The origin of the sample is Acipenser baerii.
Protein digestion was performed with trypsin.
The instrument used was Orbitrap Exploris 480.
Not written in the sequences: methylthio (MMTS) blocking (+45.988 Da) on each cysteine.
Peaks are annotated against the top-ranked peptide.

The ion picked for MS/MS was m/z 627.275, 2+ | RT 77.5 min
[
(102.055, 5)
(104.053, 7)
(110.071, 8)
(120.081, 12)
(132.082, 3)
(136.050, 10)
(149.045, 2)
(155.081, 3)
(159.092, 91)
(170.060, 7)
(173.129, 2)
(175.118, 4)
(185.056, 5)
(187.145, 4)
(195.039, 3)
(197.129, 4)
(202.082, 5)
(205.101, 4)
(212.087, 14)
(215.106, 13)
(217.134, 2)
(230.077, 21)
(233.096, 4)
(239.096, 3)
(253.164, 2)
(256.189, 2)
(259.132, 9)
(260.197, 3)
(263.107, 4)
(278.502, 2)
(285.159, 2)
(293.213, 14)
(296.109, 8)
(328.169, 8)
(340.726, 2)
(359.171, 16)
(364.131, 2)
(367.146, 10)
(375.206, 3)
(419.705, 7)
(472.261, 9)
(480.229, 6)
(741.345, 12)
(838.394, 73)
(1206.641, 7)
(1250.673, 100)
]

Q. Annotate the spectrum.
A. 296.109 y2, 367.146 y3, 480.229 y4, 741.345 y6, 838.394 y7, 419.705 y7++, 230.077 b2, 202.082 a2, 359.171 int PNF, 120.081 Imm-F, 159.092 Imm-W

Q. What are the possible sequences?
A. DNWPNFLACK (0.99)